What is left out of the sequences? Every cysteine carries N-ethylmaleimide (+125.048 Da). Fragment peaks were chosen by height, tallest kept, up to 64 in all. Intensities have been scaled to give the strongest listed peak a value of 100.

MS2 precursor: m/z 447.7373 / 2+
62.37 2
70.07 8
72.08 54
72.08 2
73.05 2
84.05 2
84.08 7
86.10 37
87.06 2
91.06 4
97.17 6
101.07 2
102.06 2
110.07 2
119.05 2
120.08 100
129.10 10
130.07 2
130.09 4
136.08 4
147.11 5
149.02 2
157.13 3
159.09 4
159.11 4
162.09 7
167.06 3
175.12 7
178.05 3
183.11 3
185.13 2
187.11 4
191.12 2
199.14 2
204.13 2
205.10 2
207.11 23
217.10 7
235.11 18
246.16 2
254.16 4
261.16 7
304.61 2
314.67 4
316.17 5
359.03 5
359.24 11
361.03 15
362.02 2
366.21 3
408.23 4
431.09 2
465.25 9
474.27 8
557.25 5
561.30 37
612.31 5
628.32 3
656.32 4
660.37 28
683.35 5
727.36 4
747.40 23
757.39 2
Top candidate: FSVSDIAR
Est. probability: 99%
Mods: none
Chemical formula: C39H63N11O13
Share of listed intensity explained: 67%
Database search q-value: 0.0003
Species: Drosophila melanogaster
Order taken from the database: none
Peak assignments:
175.12	y1+
246.16	y2+
359.24	y3+
474.27	y4+
561.30	y5+
660.37	y6+
747.40	y7+
235.11	b2+
217.10	b2-H2O+
316.17	b3-H2O+
207.11	a2+
157.13	int IA-CO
159.11	int SV-CO
185.13	int IA
187.11	int SV
72.08	imm V
86.10	imm L/I
120.08	imm F

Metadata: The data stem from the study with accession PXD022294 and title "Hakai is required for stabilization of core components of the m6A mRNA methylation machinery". The sample under study is from Drosophila melanogaster. Recorded for this sample: strain: S2R+; material: cells; genotype: control knockdown (lacZ dsRNA). Digested with trypsin. Instrument and fragmentation method: Q Exactive Plus, HCD.